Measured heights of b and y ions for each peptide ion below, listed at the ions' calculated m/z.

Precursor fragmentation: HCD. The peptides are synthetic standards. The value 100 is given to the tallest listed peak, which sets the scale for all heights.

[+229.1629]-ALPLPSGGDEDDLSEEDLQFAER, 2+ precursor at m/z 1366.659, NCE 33
pico 175.1190 intens. 12 [y1]
pico 301.2073 intens. 56 [b1]
pico 304.1616 intens. 3 [y2]
pico 375.1987 intens. 4 [y3]
pico 414.2914 intens. 100 [b2]
pico 511.3441 intens. 12 [b3]
pico 522.2671 intens. 8 [y4]
pico 624.4282 intens. 63 [b4]
pico 650.3256 intens. 5 [y5]
pico 763.4097 intens. 36 [y6]
pico 808.5130 intens. 5 [b6]
pico 865.5345 intens. 2 [b7]
pico 878.4366 intens. 6 [y7]
pico 922.5559 intens. 1 [b8]
pico 1007.4792 intens. 7 [y8]
pico 1037.5829 intens. 10 [b9]
pico 1054.9481 intens. 24 [y19++]
pico 1111.4902 intens. 1 [y20++]
pico 1136.5219 intens. 3 [y9]
pico 1160.0166 intens. 6 [y21++]
pico 1166.6255 intens. 2 [b10]
pico 1216.5586 intens. 4 [y22++]
pico 1223.5538 intens. 6 [y10]
pico 1281.6525 intens. 8 [b11]
pico 1336.6379 intens. 16 [y11]
pico 1396.6793 intens. 7 [b12]
pico 1451.6649 intens. 7 [y12]
pico 1509.7634 intens. 2 [b13]
pico 1695.7344 intens. 3 [y14]

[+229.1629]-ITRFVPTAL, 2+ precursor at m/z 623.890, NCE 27
pico 132.1019 intens. 5 [y1]
pico 203.1390 intens. 15 [y2]
pico 304.1867 intens. 2 [y3]
pico 343.2543 intens. 15 [b1]
pico 374.2394 intens. 5 [b4++]
pico 401.2395 intens. 72 [y4]
pico 402.2423 intens. 8 [y7++]
pico 423.7736 intens. 37 [b5++]
pico 472.3000 intens. 17 [b6++]
pico 500.3079 intens. 8 [y5]
pico 522.8238 intens. 41 [b7++]
pico 558.3423 intens. 100 [b8++]
pico 600.4031 intens. 3 [b3]
pico 747.4715 intens. 4 [b4]
pico 846.5399 intens. 35 [b5]
pico 904.5251 intens. 11 [y8]
pico 1044.6404 intens. 5 [b7]
pico 1115.6775 intens. 3 [b8]

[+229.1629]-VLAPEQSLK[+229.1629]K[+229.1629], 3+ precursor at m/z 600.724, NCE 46
pico 329.2386 intens. 100 [b1]
pico 367.2704 intens. 2 [y2++]
pico 376.2757 intens. 35 [y1]
pico 423.8125 intens. 3 [y3++]
pico 442.3227 intens. 77 [b2]
pico 467.3285 intens. 4 [y4++]
pico 513.3598 intens. 54 [b3]
pico 531.3578 intens. 7 [y5++]
pico 595.8791 intens. 3 [y6++]
pico 644.4055 intens. 13 [y7++]
pico 679.9240 intens. 4 [y8++]
pico 733.5336 intens. 8 [y2]
pico 736.4661 intens. 1 [y9++]
pico 739.4551 intens. 8 [b5]
pico 846.6177 intens. 3 [y3]
pico 867.5137 intens. 4 [b6]
pico 933.6497 intens. 6 [y4]
pico 954.5458 intens. 3 [b7]
pico 1061.7083 intens. 2 [y5]
pico 1067.6299 intens. 1 [b8]
pico 1190.7509 intens. 1 [y6]
pico 1287.8037 intens. 5 [y7]

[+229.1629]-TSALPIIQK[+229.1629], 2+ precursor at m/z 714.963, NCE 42
pico 331.2179 intens. 27 [b1]
pico 376.2757 intens. 44 [y1]
pico 414.2812 intens. 1 [y5++]
pico 418.2499 intens. 48 [b2]
pico 489.2870 intens. 100 [b3]
pico 504.3343 intens. 36 [y2]
pico 602.3711 intens. 59 [b4]
pico 617.4184 intens. 26 [y3]
pico 699.4238 intens. 7 [b5]
pico 730.5024 intens. 4 [y4]
pico 812.5079 intens. 13 [b6]
pico 827.5552 intens. 38 [y5]
pico 925.5920 intens. 4 [b7]
pico 940.6393 intens. 4 [y6]
pico 1011.6764 intens. 2 [y7]
pico 1053.6505 intens. 1 [b8]
pico 1098.7084 intens. 3 [y8]

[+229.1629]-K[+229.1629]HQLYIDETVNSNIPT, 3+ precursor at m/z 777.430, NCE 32
pico 217.1183 intens. 100 [y2]
pico 330.2024 intens. 2 [y3]
pico 426.7764 intens. 5 [b3++]
pico 483.3185 intens. 7 [b4++]
pico 564.8502 intens. 15 [b5++]
pico 587.4281 intens. 5 [b1]
pico 621.3922 intens. 18 [b6++]
pico 678.9056 intens. 37 [b7++]
pico 724.4870 intens. 3 [b2]
pico 743.4269 intens. 32 [b8++]
pico 793.9507 intens. 43 [b9++]
pico 843.4850 intens. 22 [b10++]
pico 852.5456 intens. 4 [b3]
pico 900.5065 intens. 19 [b11++]
pico 944.0225 intens. 8 [b12++]
pico 965.6296 intens. 3 [b4]
pico 1001.0439 intens. 38 [b13++]
pico 1057.5859 intens. 9 [b14++]
pico 1128.6930 intens. 3 [b5]
pico 1241.7771 intens. 2 [b6]
pico 1356.8040 intens. 2 [b7]
pico 1586.8943 intens. 1 [b9]

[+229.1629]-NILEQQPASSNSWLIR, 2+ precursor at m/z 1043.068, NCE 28
pico 175.1190 intens. 63 [y1]
pico 288.2030 intens. 11 [y2]
pico 344.2131 intens. 73 [b1]
pico 401.2871 intens. 11 [y3]
pico 457.2972 intens. 98 [b2]
pico 570.3813 intens. 77 [b3]
pico 587.3664 intens. 10 [y4]
pico 674.3984 intens. 7 [y5]
pico 699.4238 intens. 78 [b4]
pico 788.4413 intens. 6 [y6]
pico 827.4824 intens. 50 [b5]
pico 875.4734 intens. 10 [y7]
pico 955.5410 intens. 100 [b6]
pico 962.5054 intens. 10 [y8]
pico 1033.5425 intens. 4 [y9]
pico 1052.5938 intens. 4 [b7]
pico 1123.6309 intens. 7 [b8]
pico 1130.5953 intens. 76 [y10]
pico 1210.6630 intens. 3 [b9]
pico 1258.6538 intens. 14 [y11]
pico 1297.6949 intens. 1 [b10]
pico 1386.7124 intens. 11 [y12]
pico 1411.7379 intens. 1 [b11]
pico 1498.7699 intens. 2 [b12]
pico 1515.7550 intens. 7 [y13]
pico 1628.8391 intens. 4 [y14]
pico 1741.9232 intens. 1 [y15]

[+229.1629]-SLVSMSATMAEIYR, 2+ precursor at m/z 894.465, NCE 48
pico 175.1190 intens. 44 [y1]
pico 317.2022 intens. 100 [b1]
pico 338.1823 intens. 13 [y2]
pico 430.2863 intens. 53 [b2]
pico 451.2664 intens. 14 [y3]
pico 529.3547 intens. 32 [b3]
pico 580.3090 intens. 4 [y4]
pico 616.3867 intens. 30 [b4]
pico 747.4272 intens. 11 [b5]
pico 834.4592 intens. 17 [b6]
pico 905.4964 intens. 9 [b7]
pico 1006.5441 intens. 12 [b8]
pico 1041.5034 intens. 4 [y9]

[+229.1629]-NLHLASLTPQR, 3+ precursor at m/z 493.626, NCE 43
pico 175.1190 intens. 17 [y1]
pico 297.6817 intens. 43 [b3++]
pico 303.1775 intens. 2 [y2]
pico 344.2131 intens. 69 [b1]
pico 354.2237 intens. 6 [b4++]
pico 389.7423 intens. 3 [b5++]
pico 400.2303 intens. 18 [y3]
pico 433.2583 intens. 2 [b6++]
pico 457.2972 intens. 100 [b2]
pico 501.2780 intens. 8 [y4]
pico 594.3561 intens. 30 [b3]
pico 614.3621 intens. 6 [y5]
pico 701.3940 intens. 15 [y6]
pico 772.4312 intens. 21 [y7]
pico 885.5153 intens. 5 [y8]

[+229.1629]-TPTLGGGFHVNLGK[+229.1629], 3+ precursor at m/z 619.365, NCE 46
pico 331.2179 intens. 74 [b1]
pico 376.2757 intens. 34 [y1]
pico 433.2972 intens. 78 [y2]
pico 448.7794 intens. 2 [y6++]
pico 529.3184 intens. 39 [b3]
pico 546.3813 intens. 37 [y3]
pico 549.3007 intens. 7 [b9++]
pico 642.4024 intens. 23 [b4]
pico 655.8564 intens. 1 [b11++]
pico 660.4242 intens. 62 [y4]
pico 699.4238 intens. 15 [b5]
pico 712.3984 intens. 2 [b12++]
pico 756.4453 intens. 24 [b6]
pico 759.4926 intens. 28 [y5]
pico 813.4668 intens. 100 [b7]
pico 896.5515 intens. 3 [y6]
pico 960.5352 intens. 46 [b8]
pico 1097.5941 intens. 1 [b9]

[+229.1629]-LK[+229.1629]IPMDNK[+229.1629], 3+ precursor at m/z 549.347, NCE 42
pico 343.2543 intens. 34 [b1]
pico 350.7597 intens. 100 [b2++]
pico 376.2757 intens. 23 [y1]
pico 407.3018 intens. 58 [b3++]
pico 417.2231 intens. 4 [y5++]
pico 455.8281 intens. 5 [b4++]
pico 490.3187 intens. 74 [y2]
pico 521.3484 intens. 5 [b5++]
pico 578.8619 intens. 38 [b6++]
pico 605.3456 intens. 32 [y3]
pico 635.8833 intens. 3 [b7++]
pico 652.3940 intens. 13 [y7++]
pico 700.5121 intens. 26 [b2]
pico 736.3861 intens. 19 [y4]
pico 813.5963 intens. 12 [b3]
pico 833.4388 intens. 100 [y5]
pico 946.5229 intens. 8 [y6]

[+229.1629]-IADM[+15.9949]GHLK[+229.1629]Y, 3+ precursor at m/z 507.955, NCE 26
pico 343.2543 intens. 2 [b1]
pico 395.2447 intens. 25 [y4++]
pico 414.2914 intens. 3 [b2]
pico 423.7554 intens. 9 [y5++]
pico 435.7207 intens. 68 [b6++]
pico 492.2627 intens. 30 [b7++]
pico 497.2731 intens. 54 [y6++]
pico 529.3184 intens. 73 [b3]
pico 539.3391 intens. 100 [y2]
pico 590.3051 intens. 3 [y8++]
pico 652.4232 intens. 85 [y3]
pico 676.3537 intens. 7 [b4]
pico 733.3752 intens. 22 [b5]
pico 789.4821 intens. 4 [y4]
pico 846.5035 intens. 4 [y5]
pico 870.4341 intens. 3 [b6]

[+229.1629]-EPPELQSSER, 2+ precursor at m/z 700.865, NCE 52
pico 175.1190 intens. 100 [y1]
pico 304.1616 intens. 12 [y2]
pico 359.2128 intens. 93 [b1]
pico 391.1936 intens. 10 [y3]
pico 456.2656 intens. 38 [b2]
pico 478.2256 intens. 15 [y4]
pico 553.3184 intens. 1 [b3]
pico 606.2842 intens. 7 [y5]
pico 682.3609 intens. 32 [b4]
pico 719.3682 intens. 17 [y6]
pico 795.4450 intens. 3 [b5]
pico 848.4108 intens. 6 [y7]
pico 945.4636 intens. 6 [y8]
pico 1042.5164 intens. 9 [y9]

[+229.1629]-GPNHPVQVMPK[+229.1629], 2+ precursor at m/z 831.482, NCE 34
pico 287.1917 intens. 9 [b1]
pico 376.2757 intens. 9 [y1]
pico 473.3285 intens. 100 [y2]
pico 480.2667 intens. 8 [b7++]
pico 498.2874 intens. 16 [b3]
pico 529.8008 intens. 6 [b8++]
pico 604.3690 intens. 29 [y3]
pico 635.3463 intens. 52 [b4]
pico 688.3895 intens. 10 [y10++]
pico 703.4374 intens. 8 [y4]
pico 732.3990 intens. 4 [b5]
pico 930.5644 intens. 6 [y6]
pico 959.5260 intens. 12 [b7]
pico 1027.6172 intens. 42 [y7]
pico 1058.5945 intens. 18 [b8]
pico 1189.6349 intens. 22 [b9]